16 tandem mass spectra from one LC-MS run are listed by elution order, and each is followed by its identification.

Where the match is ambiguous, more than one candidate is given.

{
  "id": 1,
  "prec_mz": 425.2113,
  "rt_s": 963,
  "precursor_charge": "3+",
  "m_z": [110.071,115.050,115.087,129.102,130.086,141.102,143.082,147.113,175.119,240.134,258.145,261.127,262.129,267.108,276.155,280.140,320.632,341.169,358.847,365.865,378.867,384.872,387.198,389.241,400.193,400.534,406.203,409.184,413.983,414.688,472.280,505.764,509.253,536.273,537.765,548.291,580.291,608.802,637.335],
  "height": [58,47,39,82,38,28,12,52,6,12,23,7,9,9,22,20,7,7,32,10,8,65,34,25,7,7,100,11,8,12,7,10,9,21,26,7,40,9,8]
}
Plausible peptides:
1) AAHESK(+114.04)M(+15.99)IEK (0.99)
PTMs: a diglycine remnant of ubiquitin on K6 and oxidation on M7; Monoisotopic mass: 1272.6132 Da; Protein: Importin-7 (Ipo7, Q9EPL8); Measured neutral mass: 1272.612 Da
Ion assignments: 129.102 (y1-H2O), 110.071 (imm. H), 147.113 (y1), 115.087 (a2), 130.086 (y1-NH3), 389.241 (y3), 258.145 (y2-H2O), 276.155 (y2), 536.273 (y4), 280.140 (b3), 143.082 (b2), 409.184 (b4), 262.129 (b3-H2O), 472.280 (y4-CH4SO)

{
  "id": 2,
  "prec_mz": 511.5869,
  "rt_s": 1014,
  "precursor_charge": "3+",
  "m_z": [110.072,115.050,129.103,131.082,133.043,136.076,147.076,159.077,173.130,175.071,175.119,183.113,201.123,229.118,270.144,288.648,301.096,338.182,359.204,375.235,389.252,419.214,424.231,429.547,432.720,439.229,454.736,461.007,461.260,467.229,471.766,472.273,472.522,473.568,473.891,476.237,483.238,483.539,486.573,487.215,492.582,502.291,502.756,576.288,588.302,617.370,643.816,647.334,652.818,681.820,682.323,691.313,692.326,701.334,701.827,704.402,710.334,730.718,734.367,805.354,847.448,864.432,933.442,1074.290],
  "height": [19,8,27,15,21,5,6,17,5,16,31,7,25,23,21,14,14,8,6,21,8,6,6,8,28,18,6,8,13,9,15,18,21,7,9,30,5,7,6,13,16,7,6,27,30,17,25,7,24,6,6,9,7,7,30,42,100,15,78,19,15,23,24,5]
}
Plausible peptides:
1) IDEK(+114.04)KNDHTYR (0.98)
PTMs: a diglycine remnant of ubiquitin on K4; Monoisotopic mass: 1531.7379 Da; Protein: 5-aminolevulinate synthase, non-specific, mitochondrial (Alas1, Q8VC19); Measured neutral mass: 1531.739 Da
Ion assignments: 710.334 (y10++), 175.119 (y1), 588.302 (y8++), 701.827 (y10-NH3++), 576.288 (y4), 643.816 (y9-H2O++), 201.123 (a2), 933.442 (y7), 652.818 (y9++), 229.118 (b2), 110.072 (imm. H), 805.354 (y6), 439.229 (y3), 288.648 (y4++), 487.215 (internal-DEK(+114.04)), 691.313 (y5), 473.891 (y10+++), 467.229 (y7++), 338.182 (y2), 701.334 (y10-H2O++), 136.076 (imm. Y)

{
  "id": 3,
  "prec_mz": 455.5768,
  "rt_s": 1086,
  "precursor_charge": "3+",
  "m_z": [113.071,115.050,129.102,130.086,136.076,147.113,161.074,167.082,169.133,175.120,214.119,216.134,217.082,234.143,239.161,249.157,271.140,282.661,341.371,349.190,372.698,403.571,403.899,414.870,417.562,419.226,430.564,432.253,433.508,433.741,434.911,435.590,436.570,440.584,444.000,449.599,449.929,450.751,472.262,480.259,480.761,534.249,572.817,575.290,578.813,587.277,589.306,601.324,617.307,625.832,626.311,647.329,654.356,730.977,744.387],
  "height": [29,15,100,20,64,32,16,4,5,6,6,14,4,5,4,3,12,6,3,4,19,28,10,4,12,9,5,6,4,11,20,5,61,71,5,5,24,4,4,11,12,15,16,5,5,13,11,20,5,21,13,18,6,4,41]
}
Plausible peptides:
1) YK(+114.04)SKPLDNASK (0.90)
2) YKSK(+114.04)PLDNASK (0.05)
Localization is not certain.
PTMs: a diglycine remnant of ubiquitin on K2; Monoisotopic mass: 1363.7096 Da; Measured neutral mass: 1363.709 Da
Ion assignments for the first candidate: 129.102 (y1-H2O), 136.076 (imm. Y), 744.387 (y7), 147.113 (y1), 601.324 (y10++), 130.086 (y1-NH3), 372.698 (y7++), 647.329 (y6), 534.249 (y5), 216.134 (y2-H2O), 480.761 (y9++ isotope), 480.259 (y9++), 419.226 (y4), 234.143 (y2)

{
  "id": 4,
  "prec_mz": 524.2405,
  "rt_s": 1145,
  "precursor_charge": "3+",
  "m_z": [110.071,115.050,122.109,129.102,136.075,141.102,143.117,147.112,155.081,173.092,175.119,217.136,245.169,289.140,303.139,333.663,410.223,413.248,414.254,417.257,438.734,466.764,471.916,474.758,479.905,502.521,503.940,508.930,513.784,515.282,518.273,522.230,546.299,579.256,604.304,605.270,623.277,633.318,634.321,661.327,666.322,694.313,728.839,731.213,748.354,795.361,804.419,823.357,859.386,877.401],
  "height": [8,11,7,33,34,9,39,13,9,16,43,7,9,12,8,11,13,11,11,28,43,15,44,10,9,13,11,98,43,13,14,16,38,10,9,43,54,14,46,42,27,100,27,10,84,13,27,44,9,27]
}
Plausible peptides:
1) SRDYTAESDEK(+114.04)R (0.99)
PTMs: a diglycine remnant of ubiquitin on K11; Monoisotopic mass: 1569.7019 Da; Protein: Protein Aster-B (Gramd1b, Q80TI0); Measured neutral mass: 1569.700 Da
Ion assignments: 694.313 (b6), 748.354 (y5), 623.277 (b5), 823.357 (b7), 175.119 (y1), 605.270 (b5-H2O), 661.327 (y4), 546.299 (y3), 136.075 (imm. Y), 417.257 (y2), 877.401 (y6), 666.322 (a6), 522.230 (b4), 173.092 (internal-TA), 795.361 (a7), 155.081 (internal-TA-H2O), 859.386 (y6-H2O), 303.139 (b5-H2O++)

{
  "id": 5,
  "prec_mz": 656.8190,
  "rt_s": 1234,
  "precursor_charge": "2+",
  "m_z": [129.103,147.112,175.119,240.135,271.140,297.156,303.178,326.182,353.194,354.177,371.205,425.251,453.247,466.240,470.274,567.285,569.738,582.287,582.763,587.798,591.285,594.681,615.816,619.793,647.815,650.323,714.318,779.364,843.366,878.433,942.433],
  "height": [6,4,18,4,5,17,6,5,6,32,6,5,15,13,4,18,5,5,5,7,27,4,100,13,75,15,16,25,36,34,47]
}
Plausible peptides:
1) QK(+114.04)VEM(+15.99)TYQR (0.99)
PTMs: a diglycine remnant of ubiquitin on K2 and oxidation on M5; Monoisotopic mass: 1311.6241 Da; Protein: UMP-CMP kinase 2, mitochondrial (Cmpk2, Q3U5Q7); Measured neutral mass: 1311.623 Da
Ion assignments: 647.815 (precursor-H2O++), 942.433 (y7), 843.366 (y6), 878.433 (y7-CH4SO), 354.177 (b2-NH3), 779.364 (y6-CH4SO), 567.285 (y4), 175.119 (y1), 714.318 (y5), 650.323 (y5-CH4SO), 453.247 (b3-NH3), 466.240 (y3), 371.205 (b2), 303.178 (y2), 353.194 (b2-H2O), 582.287 (b4-NH3), 470.274 (b3)

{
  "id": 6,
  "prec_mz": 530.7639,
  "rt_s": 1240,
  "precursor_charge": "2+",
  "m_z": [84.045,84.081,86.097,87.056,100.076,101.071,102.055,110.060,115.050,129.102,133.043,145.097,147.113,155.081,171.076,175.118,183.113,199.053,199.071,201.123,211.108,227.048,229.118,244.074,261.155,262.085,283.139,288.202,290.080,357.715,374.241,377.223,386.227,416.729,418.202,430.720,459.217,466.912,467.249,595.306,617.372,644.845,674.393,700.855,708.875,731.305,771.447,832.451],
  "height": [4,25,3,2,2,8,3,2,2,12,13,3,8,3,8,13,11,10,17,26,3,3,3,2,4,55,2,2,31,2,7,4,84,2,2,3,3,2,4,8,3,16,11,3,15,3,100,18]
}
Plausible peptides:
1) C(+57.02)EPGSK(+114.04)LR (0.99)
PTMs: carbamidomethylation on C1 and a diglycine remnant of ubiquitin on K6; Monoisotopic mass: 1059.5131 Da; Measured neutral mass: 1059.513 Da
Ion assignments: 771.447 (y6), 386.227 (y6++), 262.085 (a2), 290.080 (b2), 133.043 (a1), 175.118 (y1), 674.393 (y5), 84.045 (imm. E-H2O), 377.223 (y6-H2O++), 155.081 (internal-PG), 102.055 (imm. E), 86.097 (imm. L/I), 617.372 (y4), 288.202 (y2)

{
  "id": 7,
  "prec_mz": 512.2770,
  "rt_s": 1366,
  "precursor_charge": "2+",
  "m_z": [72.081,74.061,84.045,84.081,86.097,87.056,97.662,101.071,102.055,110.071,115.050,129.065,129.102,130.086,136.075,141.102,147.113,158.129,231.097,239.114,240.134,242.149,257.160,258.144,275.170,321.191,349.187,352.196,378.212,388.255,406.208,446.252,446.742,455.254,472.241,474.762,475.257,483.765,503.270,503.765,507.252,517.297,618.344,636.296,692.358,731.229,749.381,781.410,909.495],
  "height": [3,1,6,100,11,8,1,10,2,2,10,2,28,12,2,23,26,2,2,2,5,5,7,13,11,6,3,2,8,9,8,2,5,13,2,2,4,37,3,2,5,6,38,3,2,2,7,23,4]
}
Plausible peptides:
1) K(+114.04)YTELQK (0.99)
PTMs: a diglycine remnant of ubiquitin on K1; Monoisotopic mass: 1022.5397 Da; Protein: Outer kinetochore KNL1 complex subunit ZWINT (Zwint, Q9CQU5); Measured neutral mass: 1022.539 Da
Ion assignments: 84.081 (imm. K-NH3), 618.344 (y5), 129.102 (y1-H2O), 147.113 (y1), 781.410 (y6), 258.144 (y2-NH3), 130.086 (y1-NH3), 275.170 (y2), 86.097 (imm. L/I), 101.071 (imm. Q), 388.255 (y3), 406.208 (b2), 378.212 (a2), 257.160 (y2-H2O), 749.381 (b5), 84.045 (imm. E-H2O), 517.297 (y4), 507.252 (b3), 636.296 (b4), 503.270 (precursor-H2O++), 136.075 (imm. Y), 472.241 (internal-TELQ), 102.055 (imm. E), 503.765 (precursor-NH3++), 74.061 (imm. T)

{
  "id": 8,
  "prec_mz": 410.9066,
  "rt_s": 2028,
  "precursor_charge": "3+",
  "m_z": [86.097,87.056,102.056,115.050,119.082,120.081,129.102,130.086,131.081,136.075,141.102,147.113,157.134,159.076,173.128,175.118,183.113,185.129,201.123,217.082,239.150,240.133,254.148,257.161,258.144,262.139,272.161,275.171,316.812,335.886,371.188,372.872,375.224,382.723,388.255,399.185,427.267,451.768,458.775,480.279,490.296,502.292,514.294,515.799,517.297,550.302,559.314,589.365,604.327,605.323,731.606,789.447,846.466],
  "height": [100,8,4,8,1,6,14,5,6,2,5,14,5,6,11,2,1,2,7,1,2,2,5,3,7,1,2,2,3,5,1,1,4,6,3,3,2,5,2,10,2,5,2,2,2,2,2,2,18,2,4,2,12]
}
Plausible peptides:
1) ISALK(+114.04)SEIQK (0.99)
PTMs: a diglycine remnant of ubiquitin on K5; Monoisotopic mass: 1229.6980 Da; Protein: Active breakpoint cluster region-related protein (Abr, Q5SSL4); Measured neutral mass: 1229.698 Da
Ion assignments: 86.097 (imm. L/I), 604.327 (y5), 129.102 (y1-H2O), 147.113 (y1), 846.466 (y6), 173.128 (a2), 480.279 (y7++), 201.123 (b2), 258.144 (y2-NH3), 159.076 (internal-SA), 131.081 (internal-SA-CO), 254.148 (b3-H2O), 157.134 (internal-AL-CO), 130.086 (y1-NH3), 102.056 (imm. E), 257.161 (y2-H2O), 388.255 (y3), 272.161 (b3), 517.297 (y4), 185.129 (internal-AL), 275.171 (y2), 427.267 (internal-ALK(+114.04)), 559.314 (y9++), 515.799 (y8++), 217.082 (internal-SE), 183.113 (b2-H2O)

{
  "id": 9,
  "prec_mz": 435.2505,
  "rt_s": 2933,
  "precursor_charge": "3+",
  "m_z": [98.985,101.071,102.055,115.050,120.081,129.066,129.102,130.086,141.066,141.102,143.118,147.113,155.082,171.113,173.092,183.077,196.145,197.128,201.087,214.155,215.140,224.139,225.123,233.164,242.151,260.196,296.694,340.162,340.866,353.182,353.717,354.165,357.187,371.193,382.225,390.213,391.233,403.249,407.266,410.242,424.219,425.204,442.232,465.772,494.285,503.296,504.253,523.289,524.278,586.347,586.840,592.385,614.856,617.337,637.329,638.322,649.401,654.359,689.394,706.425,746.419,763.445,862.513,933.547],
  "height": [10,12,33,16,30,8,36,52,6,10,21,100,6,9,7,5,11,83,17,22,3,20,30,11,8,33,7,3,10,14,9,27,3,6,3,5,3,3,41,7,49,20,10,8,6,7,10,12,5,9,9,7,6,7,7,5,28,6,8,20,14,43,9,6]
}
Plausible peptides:
1) QLEAVNK(+114.04)FIK (0.99)
PTMs: a diglycine remnant of ubiquitin on K7; Monoisotopic mass: 1302.7296 Da; Measured neutral mass: 1302.730 Da
Ion assignments: 147.113 (y1), 130.086 (y1-NH3), 424.219 (b4-H2O), 763.445 (y5), 407.266 (y3), 129.102 (y1-H2O), 260.196 (y2), 102.055 (imm. E), 225.123 (b2-NH3), 120.081 (imm. F), 649.401 (y4), 354.165 (b3-NH3), 214.155 (a2), 143.118 (internal-AV-CO), 425.204 (b4-NH3), 224.139 (b2-H2O), 201.087 (internal-EA), 746.419 (y5-NH3), 353.182 (b3-H2O), 101.071 (a1), 523.289 (b5-H2O), 504.253 (internal-NK(+114.04)F), 442.232 (b4), 171.113 (internal-AV), 862.513 (y6), 242.151 (b2), 503.296 (internal-K(+114.04)FI), 173.092 (internal-EA-CO), 617.337 (internal-NK(+114.04)FI), 637.329 (b6-H2O), 933.547 (y7), 371.193 (b3), 524.278 (b5-NH3), 390.213 (internal-K(+114.04)F), 638.322 (b6-NH3), 183.077 (internal-EA-H2O), 382.225 (y5++), 357.187 (internal-NK(+114.04))

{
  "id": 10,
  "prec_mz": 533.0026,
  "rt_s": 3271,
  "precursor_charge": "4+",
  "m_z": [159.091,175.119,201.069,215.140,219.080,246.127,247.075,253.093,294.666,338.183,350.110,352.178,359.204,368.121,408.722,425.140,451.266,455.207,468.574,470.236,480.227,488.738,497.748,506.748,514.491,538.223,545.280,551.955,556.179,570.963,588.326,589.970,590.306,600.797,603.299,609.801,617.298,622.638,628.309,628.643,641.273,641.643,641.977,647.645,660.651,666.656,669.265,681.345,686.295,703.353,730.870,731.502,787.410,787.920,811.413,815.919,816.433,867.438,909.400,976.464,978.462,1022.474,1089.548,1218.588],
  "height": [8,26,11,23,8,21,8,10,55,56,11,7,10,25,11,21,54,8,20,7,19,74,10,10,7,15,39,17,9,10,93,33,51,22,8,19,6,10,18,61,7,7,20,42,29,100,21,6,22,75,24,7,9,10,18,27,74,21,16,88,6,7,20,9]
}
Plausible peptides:
1) MDDHGLK(+114.04)EIC(+57.02)LDHLYR (0.99)
PTMs: a diglycine remnant of ubiquitin on K7 and carbamidomethylation on C10; Monoisotopic mass: 2127.9830 Da; Protein: Zinc finger CCCH-type antiviral protein 1 (Zc3hav1, Q3UPF5); Measured neutral mass: 2127.981 Da
Ion assignments: 666.656 (y15+++), 588.326 (y4), 976.464 (y7), 703.353 (y5), 488.738 (y7++), 816.433 (y6), 338.183 (y2), 294.666 (y4++), 451.266 (y3), 590.306 (y13+++ isotope), 545.280 (y8++), 589.970 (y13+++), 815.919 (y12++), 175.119 (y1), 368.121 (internal-DDH), 730.870 (y10++), 600.797 (y9-H2O++), 425.140 (internal-DDHG), 669.265 (b6), 1089.548 (y8), 609.801 (y9++), 480.227 (y7-NH3++), 628.309 (y14+++), 408.722 (y6++), 253.093 (internal-DH), 556.179 (b5), 1218.588 (y9), 787.410 (y11++), 219.080 (a2), 247.075 (b2), 641.273 (a6), 352.178 (y5++)

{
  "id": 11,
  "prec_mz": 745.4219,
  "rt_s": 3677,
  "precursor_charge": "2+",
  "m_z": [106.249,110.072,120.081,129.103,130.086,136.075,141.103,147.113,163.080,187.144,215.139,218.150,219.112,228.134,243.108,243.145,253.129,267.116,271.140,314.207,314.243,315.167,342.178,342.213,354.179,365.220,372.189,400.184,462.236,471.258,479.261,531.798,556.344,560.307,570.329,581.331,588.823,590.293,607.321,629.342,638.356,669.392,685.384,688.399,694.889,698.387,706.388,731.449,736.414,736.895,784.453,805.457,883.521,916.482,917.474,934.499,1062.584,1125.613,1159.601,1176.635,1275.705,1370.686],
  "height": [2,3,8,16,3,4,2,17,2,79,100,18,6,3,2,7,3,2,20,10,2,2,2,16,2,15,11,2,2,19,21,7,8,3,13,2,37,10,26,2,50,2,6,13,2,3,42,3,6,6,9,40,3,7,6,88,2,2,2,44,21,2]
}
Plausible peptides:
1) TLVK(+114.04)EVVQNFAK (0.99)
PTMs: a diglycine remnant of ubiquitin on K4; Monoisotopic mass: 1488.8300 Da; Protein: Coactosin-like protein (Cotl1, Q9CQI6); Measured neutral mass: 1488.829 Da
Ion assignments: 215.139 (b2), 934.499 (y8), 187.144 (a2), 638.356 (y10++), 1176.635 (y9), 706.388 (y6), 805.457 (y7), 588.823 (y9++), 607.321 (y5), 479.261 (y4), 1275.705 (y10), 471.258 (internal-VK(+114.04)E), 218.150 (y2), 147.113 (y1), 129.103 (y1-H2O), 342.213 (internal-VK(+114.04)), 365.220 (y3), 372.189 (internal-K(+114.04)E), 314.207 (b3), 590.293 (y5-NH3), 784.453 (b6), 556.344 (b4), 120.081 (imm. F), 916.482 (y8-H2O), 917.474 (y8-NH3), 736.414 (precursor-H2O++), 685.384 (b5), 219.112 (internal-FA), 883.521 (b7), 130.086 (y1-NH3), 228.134 (internal-VQ), 1159.601 (y9-NH3), 243.108 (internal-QN), 354.179 (internal-K(+114.04)E-H2O), 462.236 (y4-NH3), 342.178 (internal-VQN)

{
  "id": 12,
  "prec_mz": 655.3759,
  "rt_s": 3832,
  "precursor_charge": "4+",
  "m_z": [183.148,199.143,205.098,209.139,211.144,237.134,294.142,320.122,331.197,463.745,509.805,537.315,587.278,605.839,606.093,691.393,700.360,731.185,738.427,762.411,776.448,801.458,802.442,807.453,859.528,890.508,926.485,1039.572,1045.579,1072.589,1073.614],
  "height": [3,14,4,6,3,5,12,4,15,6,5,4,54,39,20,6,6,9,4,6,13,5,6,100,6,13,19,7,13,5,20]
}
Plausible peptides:
1) VVPGNRVTIMGIYSIKKFGLNPSK (0.90)
PTMs: none; Monoisotopic mass: 2617.4778 Da; Protein: DNA replication licensing factor MCM5 (Mcm5, P49718); Measured neutral mass: 2617.474 Da
Ion assignments: 807.453 (y22+++), 605.839 (y22++++), 606.093 (y22++++ isotope), 331.197 (y3), 199.143 (b2), 890.508 (y8), 776.448 (y14++), 762.411 (y7), 691.393 (y12++), 509.805 (y9++)

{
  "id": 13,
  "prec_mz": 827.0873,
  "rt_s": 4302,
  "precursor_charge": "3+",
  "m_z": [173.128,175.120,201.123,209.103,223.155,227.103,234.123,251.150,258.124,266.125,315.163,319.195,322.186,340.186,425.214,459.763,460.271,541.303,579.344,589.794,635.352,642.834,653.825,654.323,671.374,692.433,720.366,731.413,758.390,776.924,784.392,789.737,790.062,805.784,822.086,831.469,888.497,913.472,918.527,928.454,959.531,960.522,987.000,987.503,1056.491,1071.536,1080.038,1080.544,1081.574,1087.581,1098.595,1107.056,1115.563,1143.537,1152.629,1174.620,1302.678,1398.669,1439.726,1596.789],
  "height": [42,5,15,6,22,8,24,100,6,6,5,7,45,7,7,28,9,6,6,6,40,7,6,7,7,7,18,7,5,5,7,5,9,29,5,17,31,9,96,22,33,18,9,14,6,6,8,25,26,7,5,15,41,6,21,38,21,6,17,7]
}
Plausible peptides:
1) SINSK(+114.04)NYFTSAAYPELFIATK (0.90)
PTMs: a diglycine remnant of ubiquitin on K5; Monoisotopic mass: 2478.2431 Da; Protein: Interleukin-1 alpha (Il1a, P01582); Measured neutral mass: 2478.240 Da
Ion assignments: 918.527 (y8), 173.128 (a2), 459.763 (y8++), 1081.574 (y9), 1152.629 (y10), 201.123 (b2), 671.374 (internal-PELFIA), 319.195 (y3), 692.433 (y6), 340.186 (internal-PEL), 1398.669 (b12), 579.344 (y5), 541.303 (y9++), 758.390 (b6), 315.163 (b3)

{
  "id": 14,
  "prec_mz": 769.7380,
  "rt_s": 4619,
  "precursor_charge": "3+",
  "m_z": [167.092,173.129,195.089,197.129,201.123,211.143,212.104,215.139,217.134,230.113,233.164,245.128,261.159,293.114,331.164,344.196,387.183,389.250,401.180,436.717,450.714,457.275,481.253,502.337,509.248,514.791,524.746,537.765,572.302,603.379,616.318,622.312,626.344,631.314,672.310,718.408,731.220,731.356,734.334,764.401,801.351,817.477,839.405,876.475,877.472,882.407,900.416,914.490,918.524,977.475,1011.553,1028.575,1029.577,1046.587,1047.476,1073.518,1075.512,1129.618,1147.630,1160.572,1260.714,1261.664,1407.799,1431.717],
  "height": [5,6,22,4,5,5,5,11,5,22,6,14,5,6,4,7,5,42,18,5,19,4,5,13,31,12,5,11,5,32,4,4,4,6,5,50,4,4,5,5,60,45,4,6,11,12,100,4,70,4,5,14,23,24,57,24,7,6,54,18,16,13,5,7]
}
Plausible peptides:
1) GHSNIYEVFLTQTVDTLK(+114.04)K (0.95)
2) GHSNIYEVFLTQTVDTLKK(+114.04) (0.05)
Localization is not certain.
PTMs: a diglycine remnant of ubiquitin on K18; Monoisotopic mass: 2306.1907 Da; Protein: Ubiquitin-like protein ISG15 (Isg15, Q64339); Measured neutral mass: 2306.192 Da
Ion assignments for the first candidate: 900.416 (b8), 918.524 (y7), 801.351 (b7), 1147.630 (y9), 718.408 (y5), 817.477 (y6), 389.250 (y2), 603.379 (y4), 509.248 (b5), 1046.587 (y8), 230.113 (internal-TQ), 195.089 (b2), 450.714 (b8++), 401.180 (b7++), 1160.572 (b10), 1260.714 (y10), 1028.575 (y8-H2O), 502.337 (y3), 882.407 (b8-H2O), 514.791 (y8-H2O++), 215.139 (internal-LT), 233.164 (internal-FL-CO), 293.114 (internal-YE), 631.314 (b11++), 173.129 (internal-TV-CO), 1129.618 (y9-H2O), 201.123 (internal-TV), 261.159 (internal-FL), 672.310 (b6), 212.104 (internal-TQ-H2O), 572.302 (internal-DTLK(+114.04)), 167.092 (a2), 481.253 (a5), 622.312 (b11-H2O++), 197.129 (internal-LT-H2O), 457.275 (internal-TLK(+114.04)), 331.164 (internal-TQT)

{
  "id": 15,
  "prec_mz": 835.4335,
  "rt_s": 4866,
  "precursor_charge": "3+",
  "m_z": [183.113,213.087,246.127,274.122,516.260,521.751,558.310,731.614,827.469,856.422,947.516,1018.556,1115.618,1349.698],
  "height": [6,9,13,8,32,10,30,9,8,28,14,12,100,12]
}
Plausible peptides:
1) C(+57.02)LK(+114.04)PDINSISFPALGTGLMDLK (0.90)
PTMs: carbamidomethylation on C1 and a diglycine remnant of ubiquitin on K3; Monoisotopic mass: 2503.2815 Da; Protein: Protein mono-ADP-ribosyltransferase PARP9 (Parp9, Q8CAS9); Measured neutral mass: 2503.279 Da
Ion assignments: 1115.618 (y11), 516.260 (b3), 558.310 (y11++), 947.516 (y9), 246.127 (a2), 1018.556 (y10), 1349.698 (y13), 521.751 (b8++), 213.087 (internal-PD), 274.122 (b2)

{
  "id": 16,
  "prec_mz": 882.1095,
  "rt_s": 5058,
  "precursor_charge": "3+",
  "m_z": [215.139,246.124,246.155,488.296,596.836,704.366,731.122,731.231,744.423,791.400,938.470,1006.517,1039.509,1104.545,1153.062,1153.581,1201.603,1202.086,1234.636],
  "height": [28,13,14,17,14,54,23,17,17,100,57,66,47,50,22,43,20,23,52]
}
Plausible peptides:
1) ELPPPPLELFDLDETFSSEK(+114.04)AR (0.90)
PTMs: a diglycine remnant of ubiquitin on K20; Monoisotopic mass: 2643.3068 Da; Protein: Intraflagellar transport protein 52 homolog (Ift52, Q62559); Measured neutral mass: 2643.307 Da
Ion assignments: 791.400 (y6), 938.470 (y7), 704.366 (y5), 1104.545 (y18++), 1039.509 (y8), 215.139 (a2), 1153.062 (y19++), 1201.603 (y20++), 744.423 (b7), 488.296 (y3), 246.155 (y2)

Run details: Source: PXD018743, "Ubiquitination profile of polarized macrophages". The biological material was derived from Mus musculus. For digestion, trypsin was used. Acquired on Q Exactive with HCD.